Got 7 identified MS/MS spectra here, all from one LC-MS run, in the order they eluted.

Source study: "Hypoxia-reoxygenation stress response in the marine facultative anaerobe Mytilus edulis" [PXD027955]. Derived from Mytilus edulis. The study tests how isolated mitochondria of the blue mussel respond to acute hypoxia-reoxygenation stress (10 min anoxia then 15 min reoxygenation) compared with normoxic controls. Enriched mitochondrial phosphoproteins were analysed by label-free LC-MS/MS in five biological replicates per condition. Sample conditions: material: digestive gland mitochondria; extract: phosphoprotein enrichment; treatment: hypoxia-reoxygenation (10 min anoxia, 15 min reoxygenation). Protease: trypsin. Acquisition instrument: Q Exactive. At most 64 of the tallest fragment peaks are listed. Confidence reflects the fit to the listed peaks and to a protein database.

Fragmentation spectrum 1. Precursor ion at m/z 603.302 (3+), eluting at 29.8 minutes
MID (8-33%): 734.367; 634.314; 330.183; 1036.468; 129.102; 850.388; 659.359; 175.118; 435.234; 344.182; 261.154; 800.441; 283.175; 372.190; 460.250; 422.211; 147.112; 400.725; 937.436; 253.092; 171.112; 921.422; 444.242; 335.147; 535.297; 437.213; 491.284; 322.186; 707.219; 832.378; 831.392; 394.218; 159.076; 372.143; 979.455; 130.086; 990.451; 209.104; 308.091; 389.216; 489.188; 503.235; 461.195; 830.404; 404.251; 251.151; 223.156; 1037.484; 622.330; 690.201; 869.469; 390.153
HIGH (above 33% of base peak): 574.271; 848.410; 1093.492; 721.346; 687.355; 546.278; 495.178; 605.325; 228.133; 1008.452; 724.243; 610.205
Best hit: LAHDHILSAESSSAQNK
Estimated confidence: high
Order not fixed by the main ion series: L1-H3
What each peak is: y1-H2O+ = 129.102, y1-NH3+ = 130.086, y1+ = 147.112, internal SA = 159.076, internal AH = 209.104, internal HI-CO = 223.156, internal HI = 251.151, internal HD = 253.092, y2+ = 261.154, b3+ = 322.186, b6++ = 344.182, y3-NH3+ = 372.190, y3+ = 389.216, internal HDH = 390.153, b7++ = 400.725, b8-H2O++ = 435.234, b4+ = 437.213, b8++ = 444.242, y4+ = 460.250, internal HDHI = 503.235, a5+ = 546.278, b5+ = 574.271, y6+ = 634.314, a6+ = 659.359, b6+ = 687.355, y7+ = 721.346, b7+ = 800.441, b16++ = 831.392, y8-H2O+ = 832.378, y8+ = 850.388, b8-H2O+ = 869.469, y9+ = 921.422, y10-H2O+ = 990.451, y10+ = 1008.452

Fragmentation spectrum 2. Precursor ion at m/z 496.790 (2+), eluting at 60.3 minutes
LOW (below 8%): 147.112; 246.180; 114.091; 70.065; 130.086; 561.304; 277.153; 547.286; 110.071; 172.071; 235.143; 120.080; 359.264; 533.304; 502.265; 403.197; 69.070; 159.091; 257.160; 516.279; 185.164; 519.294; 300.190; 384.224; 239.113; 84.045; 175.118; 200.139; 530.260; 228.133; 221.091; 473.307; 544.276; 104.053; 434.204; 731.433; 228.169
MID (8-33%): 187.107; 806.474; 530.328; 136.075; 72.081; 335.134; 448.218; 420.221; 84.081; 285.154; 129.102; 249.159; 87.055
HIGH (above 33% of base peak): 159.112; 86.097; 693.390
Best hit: SVIYGNIVK
Estimated confidence: high
Order not fixed by the main ion series: S1-V2
What each peak is: immonium V = 72.081, immonium K-NH3 = 84.081, immonium L/I = 86.097, immonium N = 87.055, y1-H2O+ = 129.102, y1-NH3+ = 130.086, immonium Y = 136.075, y1+ = 147.112, a2+ = 159.112, internal GN = 172.071, b2+ = 187.107, internal NI-CO = 200.139, internal YG = 221.091, internal NI = 228.133, y2-H2O+ = 228.169, y2+ = 246.180, internal IY-CO = 249.159, internal IY = 277.153, internal GNI = 285.154, b3+ = 300.190, internal YGN = 335.134, y3+ = 359.264, internal GNIV = 384.224, internal IYGN = 448.218, y4+ = 473.307, b5-H2O+ = 502.265, y5+ = 530.328, y6+ = 693.390, y7+ = 806.474

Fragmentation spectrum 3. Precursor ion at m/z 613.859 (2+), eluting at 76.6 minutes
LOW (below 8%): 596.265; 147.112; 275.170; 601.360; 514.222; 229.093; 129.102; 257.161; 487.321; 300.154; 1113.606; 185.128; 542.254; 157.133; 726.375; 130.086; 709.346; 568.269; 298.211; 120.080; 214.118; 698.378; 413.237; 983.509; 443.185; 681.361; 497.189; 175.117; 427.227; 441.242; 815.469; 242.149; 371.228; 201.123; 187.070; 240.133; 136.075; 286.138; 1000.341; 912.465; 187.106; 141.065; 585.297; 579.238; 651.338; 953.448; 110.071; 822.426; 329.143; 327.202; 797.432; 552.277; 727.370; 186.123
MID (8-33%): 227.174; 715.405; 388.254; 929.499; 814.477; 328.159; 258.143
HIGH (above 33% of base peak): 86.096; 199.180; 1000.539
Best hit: LLADVNNVIQK
Estimated confidence: high
Order not fixed by the main ion series: none
What each peak is: immonium L/I = 86.096, y1-H2O+ = 129.102, y1-NH3+ = 130.086, y1+ = 147.112, internal LA-CO = 157.133, internal LA = 185.128, internal VN-CO = 186.123, internal AD = 187.070, a2+ = 199.180, internal VN = 214.118, b2+ = 227.174, internal NN = 229.093, internal IQ = 242.149, y2-H2O+ = 257.161, y2-NH3+ = 258.143, y2+ = 275.170, internal ADV = 286.138, b3+ = 298.211, internal LAD = 300.154, internal NVI = 327.202, internal VNN = 328.159, internal DVN = 329.143, y3-NH3+ = 371.228, y3+ = 388.254, b4+ = 413.237, internal VNNV = 427.227, internal NNVI = 441.242, internal DVNN = 443.185, y4+ = 487.321, y5+ = 601.360, y6-NH3+ = 698.378, y6+ = 715.405, y7+ = 814.477, b8-NH3+ = 822.426, y8+ = 929.499, y9-NH3+ = 983.509, y9+ = 1000.539

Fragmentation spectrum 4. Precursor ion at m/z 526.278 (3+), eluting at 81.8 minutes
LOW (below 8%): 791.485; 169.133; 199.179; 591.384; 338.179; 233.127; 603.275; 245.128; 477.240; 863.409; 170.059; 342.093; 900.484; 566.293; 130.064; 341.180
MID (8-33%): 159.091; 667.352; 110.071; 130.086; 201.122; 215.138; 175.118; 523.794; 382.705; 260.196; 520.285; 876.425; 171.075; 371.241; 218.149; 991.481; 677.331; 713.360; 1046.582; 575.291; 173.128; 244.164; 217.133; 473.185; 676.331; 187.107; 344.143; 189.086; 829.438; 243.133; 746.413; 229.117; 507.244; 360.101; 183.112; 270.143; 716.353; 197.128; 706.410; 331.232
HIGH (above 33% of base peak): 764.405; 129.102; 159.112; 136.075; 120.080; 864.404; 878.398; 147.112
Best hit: NSTDIPDKDFILAK
Estimated confidence: fairly high
Order not fixed by the main ion series: N1-I5, P6-K8, F10-I11
What each peak is: immonium F = 120.080, y1-H2O+ = 129.102, y1-NH3+ = 130.086, y1+ = 147.112, y2-NH3+ = 201.122, y2+ = 218.149, y3+ = 331.232, y9++ = 523.794, y5+ = 591.384, y6+ = 706.410, y9+ = 1046.582

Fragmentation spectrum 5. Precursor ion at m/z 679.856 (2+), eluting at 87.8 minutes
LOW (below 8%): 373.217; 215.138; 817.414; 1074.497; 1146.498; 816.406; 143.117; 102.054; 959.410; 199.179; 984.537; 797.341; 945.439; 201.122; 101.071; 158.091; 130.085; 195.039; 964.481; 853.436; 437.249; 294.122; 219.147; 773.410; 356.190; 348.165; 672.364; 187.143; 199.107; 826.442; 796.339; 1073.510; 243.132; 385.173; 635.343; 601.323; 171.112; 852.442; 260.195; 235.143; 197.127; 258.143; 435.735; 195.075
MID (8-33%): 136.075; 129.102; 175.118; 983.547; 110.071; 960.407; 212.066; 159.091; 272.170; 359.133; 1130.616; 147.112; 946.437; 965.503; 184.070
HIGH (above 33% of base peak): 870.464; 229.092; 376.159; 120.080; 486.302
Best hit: NNFLPTADLPTR
Estimated confidence: high
Order not fixed by the main ion series: P10-T11
What each peak is: immonium F = 120.080, y1-NH3+ = 158.091, internal PT-CO = 171.112, y1+ = 175.118, internal PT = 199.107, b2-NH3+ = 212.066, b2+ = 229.092, a3+ = 348.165, y3-NH3+ = 356.190, b3-NH3+ = 359.133, y3+ = 373.217, b3+ = 376.159, internal PTAD = 385.173, y8++ = 435.735, y4+ = 486.302, y5+ = 601.323, y6+ = 672.364, y7+ = 773.410, y8-NH3+ = 853.436, y8+ = 870.464, y9+ = 983.547, y10+ = 1130.616

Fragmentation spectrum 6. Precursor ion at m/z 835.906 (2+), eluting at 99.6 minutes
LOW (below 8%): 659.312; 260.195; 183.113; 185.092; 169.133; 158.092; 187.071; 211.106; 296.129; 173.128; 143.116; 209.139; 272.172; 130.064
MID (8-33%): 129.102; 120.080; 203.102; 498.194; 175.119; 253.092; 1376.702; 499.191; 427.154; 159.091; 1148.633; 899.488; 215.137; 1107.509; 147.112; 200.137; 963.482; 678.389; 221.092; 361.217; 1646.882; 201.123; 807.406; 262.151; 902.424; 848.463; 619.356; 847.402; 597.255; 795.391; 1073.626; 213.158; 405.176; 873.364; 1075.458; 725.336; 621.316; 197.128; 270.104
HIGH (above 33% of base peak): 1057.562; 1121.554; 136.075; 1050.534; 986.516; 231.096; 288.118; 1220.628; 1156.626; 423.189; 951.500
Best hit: TEGYVASDLM[Oxidation]NLVSR
Estimated confidence: high
Order not fixed by the main ion series: T1-E2, A6-S7, L9-L12
What each peak is: immonium Y = 136.075, y1-NH3+ = 158.092, y1+ = 175.119, a2+ = 203.102, b2+ = 231.096, y2+ = 262.151, b3-H2O+ = 270.104, b3+ = 288.118, y3+ = 361.217, y7+ = 848.463, y8-CH4SO+ = 899.488, y8+ = 963.482, y9-CH4SO+ = 986.516, y10-CH4SO+ = 1057.562, y10+ = 1121.554, y11-CH4SO+ = 1156.626, y11+ = 1220.628

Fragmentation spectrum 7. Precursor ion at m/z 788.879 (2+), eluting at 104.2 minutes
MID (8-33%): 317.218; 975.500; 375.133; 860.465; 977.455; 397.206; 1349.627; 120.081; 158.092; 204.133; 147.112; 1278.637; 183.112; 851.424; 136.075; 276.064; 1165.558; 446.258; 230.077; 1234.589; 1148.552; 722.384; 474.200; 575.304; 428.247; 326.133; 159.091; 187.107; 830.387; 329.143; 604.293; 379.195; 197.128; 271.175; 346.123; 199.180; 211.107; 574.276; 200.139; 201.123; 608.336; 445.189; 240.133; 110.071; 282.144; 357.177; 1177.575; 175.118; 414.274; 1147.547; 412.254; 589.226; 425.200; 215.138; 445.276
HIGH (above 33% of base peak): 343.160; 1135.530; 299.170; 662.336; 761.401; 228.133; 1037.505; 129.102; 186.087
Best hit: LNDVC[Carbamidomethyl]DVVSEELGK
Estimated confidence: high
Order not fixed by the main ion series: L1-N2
What each peak is: y1-H2O+ = 129.102, y1+ = 147.112, y2-NH3+ = 187.107, a2+ = 200.139, y2+ = 204.133, b2-NH3+ = 211.107, b2+ = 228.133, internal ND = 230.077, internal C[Carbamidomethyl]D = 276.064, y3+ = 317.218, b3-NH3+ = 326.133, internal NDV = 329.143, b3+ = 343.160, internal SEE = 346.123, internal DVC[Carbamidomethyl] = 375.133, b4-NH3+ = 425.200, y4-H2O+ = 428.247, internal VSEE = 445.189, y4+ = 446.258, internal VC[Carbamidomethyl]DV = 474.200, y5+ = 575.304, y6+ = 662.336, y7+ = 761.401, y8+ = 860.465, y9+ = 975.500, y10+ = 1135.530, y11+ = 1234.589, y12+ = 1349.627